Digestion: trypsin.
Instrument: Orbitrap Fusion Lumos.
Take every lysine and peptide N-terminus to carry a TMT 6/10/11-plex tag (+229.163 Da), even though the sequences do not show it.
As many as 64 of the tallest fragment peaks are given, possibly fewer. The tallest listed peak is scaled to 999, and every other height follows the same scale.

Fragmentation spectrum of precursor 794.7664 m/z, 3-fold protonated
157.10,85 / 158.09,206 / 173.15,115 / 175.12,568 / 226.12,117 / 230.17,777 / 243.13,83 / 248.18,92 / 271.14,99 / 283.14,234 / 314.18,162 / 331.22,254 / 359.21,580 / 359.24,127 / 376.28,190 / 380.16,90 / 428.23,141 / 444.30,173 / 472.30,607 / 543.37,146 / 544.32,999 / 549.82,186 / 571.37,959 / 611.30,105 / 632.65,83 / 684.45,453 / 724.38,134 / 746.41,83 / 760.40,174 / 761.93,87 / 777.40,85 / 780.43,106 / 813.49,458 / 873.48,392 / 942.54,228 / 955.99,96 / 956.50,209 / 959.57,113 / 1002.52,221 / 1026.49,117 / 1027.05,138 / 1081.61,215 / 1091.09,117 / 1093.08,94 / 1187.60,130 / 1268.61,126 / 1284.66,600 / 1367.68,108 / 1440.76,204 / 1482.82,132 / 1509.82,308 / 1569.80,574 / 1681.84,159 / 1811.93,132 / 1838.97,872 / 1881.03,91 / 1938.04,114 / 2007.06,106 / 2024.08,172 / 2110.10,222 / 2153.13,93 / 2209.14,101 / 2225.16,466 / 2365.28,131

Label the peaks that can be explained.
ion	m/z
y1	175.12
y5	544.32
y7	760.40
y8	873.48
y9	1002.52
y11	1187.60
y12	1284.66
y13	1440.76
y14	1569.80
y16	1811.93
y18	2024.08
b1	359.21
b2	472.30
b3	571.37
b4	684.45
b5	813.49
b6	942.54
b7 2+	549.82
b11	1509.82
b14	1838.97
b15	1938.04
y1-NH3	158.09
y3-NH3	314.18
y4-NH3	428.23
y18-NH3	2007.06
b7-NH3	1081.61
b11-H2O 2+	746.41
a1	331.22
a2	444.30
a3	543.37
internal GV	157.10
internal IE	243.13
internal VNG	271.14
internal PGQ	283.14
tag ion	230.17

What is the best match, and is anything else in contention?
EIVIEERPGQELTDVNGVR
Match probability: 99%
Other possibilities: -

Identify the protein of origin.
Methylthioribose-1-phosphate isomerase (MRI1, A0A8C0MVW3), residues 294 to 312.

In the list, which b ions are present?
b1, b2, b3, b4, b5, b6, b7, b11, b14 and b15.

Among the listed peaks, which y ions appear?
y1, y5, y7, y8, y9, y11, y12, y13, y14, y16 and y18.